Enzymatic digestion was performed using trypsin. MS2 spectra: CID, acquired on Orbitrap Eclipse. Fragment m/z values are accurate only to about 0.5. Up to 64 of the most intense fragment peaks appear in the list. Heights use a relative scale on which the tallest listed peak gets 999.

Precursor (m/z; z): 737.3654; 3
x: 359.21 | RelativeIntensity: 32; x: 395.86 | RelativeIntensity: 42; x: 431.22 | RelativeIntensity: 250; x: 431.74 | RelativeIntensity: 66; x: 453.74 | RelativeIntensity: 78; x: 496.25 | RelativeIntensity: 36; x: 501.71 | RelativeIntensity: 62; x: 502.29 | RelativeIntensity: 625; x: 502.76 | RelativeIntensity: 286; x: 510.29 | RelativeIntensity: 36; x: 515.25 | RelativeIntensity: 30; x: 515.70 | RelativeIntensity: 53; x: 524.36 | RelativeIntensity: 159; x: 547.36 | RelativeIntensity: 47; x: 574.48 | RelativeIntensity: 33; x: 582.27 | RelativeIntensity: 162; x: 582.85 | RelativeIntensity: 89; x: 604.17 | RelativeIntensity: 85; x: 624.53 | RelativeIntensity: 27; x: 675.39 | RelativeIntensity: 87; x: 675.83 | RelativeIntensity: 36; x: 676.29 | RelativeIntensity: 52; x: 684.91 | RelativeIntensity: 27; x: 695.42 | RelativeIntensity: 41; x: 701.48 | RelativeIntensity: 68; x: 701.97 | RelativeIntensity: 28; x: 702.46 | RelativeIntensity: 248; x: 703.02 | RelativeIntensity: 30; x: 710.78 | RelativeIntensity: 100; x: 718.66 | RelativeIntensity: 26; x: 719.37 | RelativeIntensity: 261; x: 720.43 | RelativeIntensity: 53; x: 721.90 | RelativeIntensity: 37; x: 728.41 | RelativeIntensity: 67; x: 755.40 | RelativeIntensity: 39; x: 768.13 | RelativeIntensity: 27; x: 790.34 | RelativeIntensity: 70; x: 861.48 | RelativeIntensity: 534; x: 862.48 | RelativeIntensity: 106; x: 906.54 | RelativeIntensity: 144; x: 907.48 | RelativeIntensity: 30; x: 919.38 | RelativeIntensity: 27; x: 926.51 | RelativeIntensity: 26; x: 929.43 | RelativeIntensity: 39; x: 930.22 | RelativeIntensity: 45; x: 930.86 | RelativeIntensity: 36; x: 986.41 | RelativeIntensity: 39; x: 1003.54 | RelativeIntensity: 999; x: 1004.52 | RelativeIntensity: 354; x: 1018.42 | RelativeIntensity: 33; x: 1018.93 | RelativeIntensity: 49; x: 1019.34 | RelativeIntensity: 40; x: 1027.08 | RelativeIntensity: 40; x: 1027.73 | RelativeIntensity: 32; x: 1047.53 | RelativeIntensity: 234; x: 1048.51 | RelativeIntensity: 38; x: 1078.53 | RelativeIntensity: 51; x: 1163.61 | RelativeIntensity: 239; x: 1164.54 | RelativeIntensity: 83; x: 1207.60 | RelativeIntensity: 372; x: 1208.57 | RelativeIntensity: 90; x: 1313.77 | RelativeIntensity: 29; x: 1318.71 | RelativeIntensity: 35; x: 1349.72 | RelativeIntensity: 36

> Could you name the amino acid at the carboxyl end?
Arginine, written R.

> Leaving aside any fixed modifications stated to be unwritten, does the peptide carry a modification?
Yes, specifically a TMTpro tag on the N-terminus and carbamidomethylation on C8.

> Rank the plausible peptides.
[TMTpro]-AGNENAWC[Carbamidomethyl]PPNAQHALR
Match confidence: 0.99
Competing matches: none

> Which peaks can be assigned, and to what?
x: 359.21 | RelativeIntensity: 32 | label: y3; x: 395.86 | RelativeIntensity: 42 | label: unknown; x: 431.22 | RelativeIntensity: 250 | label: b6++; x: 431.74 | RelativeIntensity: 66 | label: unknown; x: 453.74 | RelativeIntensity: 78 | label: y8++; x: 496.25 | RelativeIntensity: 36 | label: y4; x: 501.71 | RelativeIntensity: 62 | label: unknown; x: 502.29 | RelativeIntensity: 625 | label: y9++; x: 502.76 | RelativeIntensity: 286 | label: unknown; x: 510.29 | RelativeIntensity: 36 | label: unknown; x: 515.25 | RelativeIntensity: 30 | label: unknown; x: 515.70 | RelativeIntensity: 53 | label: unknown; x: 524.36 | RelativeIntensity: 159 | label: b7++; x: 547.36 | RelativeIntensity: 47 | label: b3; x: 574.48 | RelativeIntensity: 33 | label: unknown; x: 582.27 | RelativeIntensity: 162 | label: y10++; x: 582.85 | RelativeIntensity: 89 | label: unknown; x: 604.17 | RelativeIntensity: 85 | label: b8++; x: 624.53 | RelativeIntensity: 27 | label: y5; x: 675.39 | RelativeIntensity: 87 | label: y11++; x: 675.83 | RelativeIntensity: 36 | label: unknown; x: 676.29 | RelativeIntensity: 52 | label: unknown; x: 684.91 | RelativeIntensity: 27 | label: unknown; x: 695.42 | RelativeIntensity: 41 | label: y6; x: 701.48 | RelativeIntensity: 68 | label: b10++; x: 701.97 | RelativeIntensity: 28 | label: unknown; x: 702.46 | RelativeIntensity: 248 | label: unknown; x: 703.02 | RelativeIntensity: 30 | label: unknown; x: 710.78 | RelativeIntensity: 100 | label: y12++; x: 718.66 | RelativeIntensity: 26 | label: unknown; x: 719.37 | RelativeIntensity: 261 | label: unknown; x: 720.43 | RelativeIntensity: 53 | label: unknown; x: 721.90 | RelativeIntensity: 37 | label: unknown; x: 728.41 | RelativeIntensity: 67 | label: unknown; x: 755.40 | RelativeIntensity: 39 | label: unknown; x: 768.13 | RelativeIntensity: 27 | label: y13++; x: 790.34 | RelativeIntensity: 70 | label: b5; x: 861.48 | RelativeIntensity: 534 | label: b6; x: 862.48 | RelativeIntensity: 106 | label: b6 iso1; x: 906.54 | RelativeIntensity: 144 | label: y8; x: 907.48 | RelativeIntensity: 30 | label: y8 iso1; x: 919.38 | RelativeIntensity: 27 | label: unknown; x: 926.51 | RelativeIntensity: 26 | label: b14++; x: 929.43 | RelativeIntensity: 39 | label: unknown; x: 930.22 | RelativeIntensity: 45 | label: unknown; x: 930.86 | RelativeIntensity: 36 | label: unknown; x: 986.41 | RelativeIntensity: 39 | label: unknown; x: 1003.54 | RelativeIntensity: 999 | label: y9; x: 1004.52 | RelativeIntensity: 354 | label: y9 iso1; x: 1018.42 | RelativeIntensity: 33 | label: b16++; x: 1018.93 | RelativeIntensity: 49 | label: unknown; x: 1019.34 | RelativeIntensity: 40 | label: unknown; x: 1027.08 | RelativeIntensity: 40 | label: unknown; x: 1027.73 | RelativeIntensity: 32 | label: unknown; x: 1047.53 | RelativeIntensity: 234 | label: b7; x: 1048.51 | RelativeIntensity: 38 | label: b7 iso1; x: 1078.53 | RelativeIntensity: 51 | label: unknown; x: 1163.61 | RelativeIntensity: 239 | label: y10; x: 1164.54 | RelativeIntensity: 83 | label: y10 iso1; x: 1207.60 | RelativeIntensity: 372 | label: b8; x: 1208.57 | RelativeIntensity: 90 | label: b8 iso1; x: 1313.77 | RelativeIntensity: 29 | label: unknown; x: 1318.71 | RelativeIntensity: 35 | label: unknown; x: 1349.72 | RelativeIntensity: 36 | label: y11